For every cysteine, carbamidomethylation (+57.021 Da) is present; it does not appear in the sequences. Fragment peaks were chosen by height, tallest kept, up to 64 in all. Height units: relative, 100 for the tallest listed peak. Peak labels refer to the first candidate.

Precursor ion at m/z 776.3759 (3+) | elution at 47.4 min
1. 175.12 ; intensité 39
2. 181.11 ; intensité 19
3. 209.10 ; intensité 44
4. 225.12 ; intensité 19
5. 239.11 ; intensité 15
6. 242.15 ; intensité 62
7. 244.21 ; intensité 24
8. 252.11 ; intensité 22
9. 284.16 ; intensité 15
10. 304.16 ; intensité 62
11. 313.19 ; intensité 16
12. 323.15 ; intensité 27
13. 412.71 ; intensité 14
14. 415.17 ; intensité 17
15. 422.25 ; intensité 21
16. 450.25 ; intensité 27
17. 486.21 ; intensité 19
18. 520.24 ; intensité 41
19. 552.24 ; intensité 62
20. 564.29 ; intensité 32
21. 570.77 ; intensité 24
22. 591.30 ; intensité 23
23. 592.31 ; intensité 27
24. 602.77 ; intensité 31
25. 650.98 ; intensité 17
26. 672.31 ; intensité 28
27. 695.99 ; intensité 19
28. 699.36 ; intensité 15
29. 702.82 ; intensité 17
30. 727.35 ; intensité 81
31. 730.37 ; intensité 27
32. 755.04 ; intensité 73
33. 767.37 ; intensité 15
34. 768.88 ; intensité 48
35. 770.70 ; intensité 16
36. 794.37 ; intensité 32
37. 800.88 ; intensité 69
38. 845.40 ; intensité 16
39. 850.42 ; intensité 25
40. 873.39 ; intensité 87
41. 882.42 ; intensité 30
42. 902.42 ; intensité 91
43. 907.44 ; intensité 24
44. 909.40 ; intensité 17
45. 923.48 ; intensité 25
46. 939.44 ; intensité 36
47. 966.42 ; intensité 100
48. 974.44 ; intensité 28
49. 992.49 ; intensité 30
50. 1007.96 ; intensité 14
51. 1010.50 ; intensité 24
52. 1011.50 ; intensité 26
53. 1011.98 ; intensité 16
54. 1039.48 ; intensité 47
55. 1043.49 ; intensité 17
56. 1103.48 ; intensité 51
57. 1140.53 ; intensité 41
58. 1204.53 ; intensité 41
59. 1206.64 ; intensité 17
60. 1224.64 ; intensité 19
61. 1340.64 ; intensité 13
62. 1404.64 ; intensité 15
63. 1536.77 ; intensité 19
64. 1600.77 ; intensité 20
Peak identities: [(175.12, "y1"), (181.11, "AH-CO internal"), (209.10, "AH internal"), (225.12, "b2-NH3"), (239.11, "TH internal"), (242.15, "b2"), (252.11, "HN internal"), (284.16, "PVS internal"), (304.16, "y2"), (313.19, "b3"), (323.15, "AHN internal"), (412.71, "b7^2"), (415.17, "HNY internal"), (422.25, "a4"), (450.25, "b4"), (486.21, "AHNY internal"), (520.24, "y9-CH4SO^2"), (552.24, "y9^2"), (564.29, "b5"), (570.77, "y10-CH4SO^2"), (602.77, "y10^2"), (672.31, "y17^3"), (695.99, "y18^3"), (699.36, "a6"), (702.82, "y12^2"), (727.35, "b6"), (730.37, "y6-CH4SO"), (755.04, "p-CH4SO^3"), (767.37, "b14^2"), (768.88, "y14-CH4SO^2"), (770.70, "p-NH3^3"), (794.37, "y6"), (800.88, "y14^2"), (845.40, "y7-CH4SO"), (850.42, "y15-CH4SO^2"), (882.42, "y15^2"), (902.42, "y8-CH4SO"), (907.44, "y16-CH4SO^2"), (909.40, "y7"), (923.48, "b8"), (939.44, "y16^2"), (966.42, "y8"), (992.49, "b9-H2O"), (1007.96, "y17^2"), (1010.50, "b9"), (1039.48, "y9-CH4SO"), (1043.49, "y18^2"), (1103.48, "y9"), (1140.53, "y10-CH4SO"), (1204.53, "y10"), (1224.64, "b11"), (1340.64, "y12-CH4SO"), (1404.64, "y12"), (1536.77, "y14-CH4SO"), (1600.77, "y14")]
Plausible peptides:
  LQAHNYPVSITHGDLTM(ox)EER	firm
Elemental formula: C99H155N29O34S
Mass error: +2.0 ppm
Matched intensity: 87%
Backbone bonds with an ion: 15 of 19
Protein: RNA helicase (EHI_093900, C4LYI1)
Stretches of unproven order: L1-Q2, L15-E18

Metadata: The sample originates from Entamoeba histolytica HM-1:IMSS. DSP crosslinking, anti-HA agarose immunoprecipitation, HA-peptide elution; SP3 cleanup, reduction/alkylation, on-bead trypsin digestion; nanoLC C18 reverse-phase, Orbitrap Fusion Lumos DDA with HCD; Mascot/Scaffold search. The sample: strain: HM-1:IMSS; material: trophozoites; genotype: empty vector (pEhEx-HA mock); treatment: DSP crosslinking; medium: BIS medium; extract: anti-HA co-immunoprecipitation eluate. The peptides come from proteins digested with trypsin. Measurements were performed with Orbitrap Fusion Lumos as the instrument.